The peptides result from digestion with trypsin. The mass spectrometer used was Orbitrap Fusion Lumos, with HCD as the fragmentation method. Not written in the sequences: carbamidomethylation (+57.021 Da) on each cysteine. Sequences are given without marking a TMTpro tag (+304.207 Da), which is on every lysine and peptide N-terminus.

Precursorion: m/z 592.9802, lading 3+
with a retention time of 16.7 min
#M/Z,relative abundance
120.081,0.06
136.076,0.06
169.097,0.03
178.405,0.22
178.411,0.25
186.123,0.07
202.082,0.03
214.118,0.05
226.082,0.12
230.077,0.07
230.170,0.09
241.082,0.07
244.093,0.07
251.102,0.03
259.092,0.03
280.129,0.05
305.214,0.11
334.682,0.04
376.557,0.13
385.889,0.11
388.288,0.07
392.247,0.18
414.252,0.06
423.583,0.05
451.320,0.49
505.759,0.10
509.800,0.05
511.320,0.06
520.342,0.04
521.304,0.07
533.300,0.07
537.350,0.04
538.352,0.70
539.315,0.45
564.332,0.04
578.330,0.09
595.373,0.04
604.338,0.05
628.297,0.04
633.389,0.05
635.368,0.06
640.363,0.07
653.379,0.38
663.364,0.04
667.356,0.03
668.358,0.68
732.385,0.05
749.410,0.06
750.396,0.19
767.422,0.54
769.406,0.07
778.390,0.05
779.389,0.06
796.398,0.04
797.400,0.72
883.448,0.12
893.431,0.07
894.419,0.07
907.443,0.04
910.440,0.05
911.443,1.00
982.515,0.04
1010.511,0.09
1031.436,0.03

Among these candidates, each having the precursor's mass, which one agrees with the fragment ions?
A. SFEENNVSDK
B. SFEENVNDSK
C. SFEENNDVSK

Best fit: B

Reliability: 0.99
Peaks accounted for: 120.081 is imm F, 186.123 is internal-NV-CO, 202.082 is internal-ND-CO, 214.118 is internal-NV, 226.082 is internal-EN-H2O, 230.077 is internal-ND, 241.082 is internal-EE-H2O, 244.093 is internal-EN, 259.092 is internal-EE, 305.214 is tag ion, 392.247 is b1, 451.320 is y1, 511.320 is a2, 520.342 is y2-H2O, 521.304 is b2-H2O, 538.352 is y2, 539.315 is b2, 635.368 is y3-H2O, 640.363 is a3, 653.379 is y3, 668.358 is b3, 749.410 is y4-H2O, 750.396 is y4-NH3, 767.422 is y4, 769.406 is a4, 779.389 is b4-H2O, 797.400 is b4, 883.448 is a5, 893.431 is b5-H2O, 894.419 is b5-NH3, 911.443 is b5, 982.515 is a6, 1010.511 is b6